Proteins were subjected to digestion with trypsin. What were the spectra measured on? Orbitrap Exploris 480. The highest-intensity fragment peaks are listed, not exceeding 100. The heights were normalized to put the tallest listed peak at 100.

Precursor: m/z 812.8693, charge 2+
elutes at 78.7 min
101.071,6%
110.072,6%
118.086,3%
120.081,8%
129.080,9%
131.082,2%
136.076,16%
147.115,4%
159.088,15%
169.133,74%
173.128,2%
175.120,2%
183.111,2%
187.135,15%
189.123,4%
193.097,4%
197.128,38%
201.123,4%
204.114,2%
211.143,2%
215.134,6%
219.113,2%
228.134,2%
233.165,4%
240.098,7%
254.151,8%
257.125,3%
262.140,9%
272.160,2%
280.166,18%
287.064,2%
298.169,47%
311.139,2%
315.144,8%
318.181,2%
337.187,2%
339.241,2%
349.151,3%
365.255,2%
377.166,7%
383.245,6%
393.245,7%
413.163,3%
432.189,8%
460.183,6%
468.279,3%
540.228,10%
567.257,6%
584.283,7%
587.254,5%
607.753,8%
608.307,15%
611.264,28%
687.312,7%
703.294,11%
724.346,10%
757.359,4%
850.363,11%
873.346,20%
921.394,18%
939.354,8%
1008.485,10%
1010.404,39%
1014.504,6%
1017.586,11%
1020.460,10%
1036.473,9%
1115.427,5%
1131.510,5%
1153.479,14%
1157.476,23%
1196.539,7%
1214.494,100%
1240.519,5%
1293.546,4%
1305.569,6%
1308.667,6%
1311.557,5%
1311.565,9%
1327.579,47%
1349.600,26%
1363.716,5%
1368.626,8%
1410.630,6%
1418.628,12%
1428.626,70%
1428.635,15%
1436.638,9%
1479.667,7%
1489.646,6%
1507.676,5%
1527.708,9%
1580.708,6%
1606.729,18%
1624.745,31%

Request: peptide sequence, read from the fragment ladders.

Precursor record: m/z 812.8693 | charge 2+ | neutral mass 1623.724 Da.

y series, reading in from the C-terminus, initial value water plus a proton (19.018):
y1 147.115: +128.097 = K
y2 262.140: +115.025 = D
y3 377.166: +115.026 = D
y4 540.228: +163.062 = Y
y5 703.294: +163.066 = Y
y6 850.363: +147.069 = F
y7 921.394: +71.031 = A
y8 1020.460: +99.066 = V
y10 1311.565: +291.105 = possibly Q + Y (order not shown)
Gap from the last y ion to MH+: 313.17 = a gap, left open

These singly charged ions give only part of the sequence: [313.17][291.105]VAFYYDDK.

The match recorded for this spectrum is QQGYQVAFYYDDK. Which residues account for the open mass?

QQG weighs 313.139, for the gap of 313.17.
YQ weighs 291.122, for the gap of 291.105.
Its calculated mass is 1623.721 Da, and the precursor gives 1623.724.

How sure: very strong, 99%
Marked peaks:
921.394  y7+
136.076  imm Y
703.294  y5+
850.363  y6+
540.228  y4+
1020.460  y8+
262.140  y2+
1311.565  y10+
120.081  imm F
1368.626  y11+
377.166  y3+
240.098  b2-NH3+
1479.667  y12-NH3+
687.312  b6-NH3+
460.183  b4-NH3+
101.071  a1+
587.254  b5-H2O+
1131.510  y9-NH3+
757.359  b7-H2O+
147.115  y1+
257.125  b2+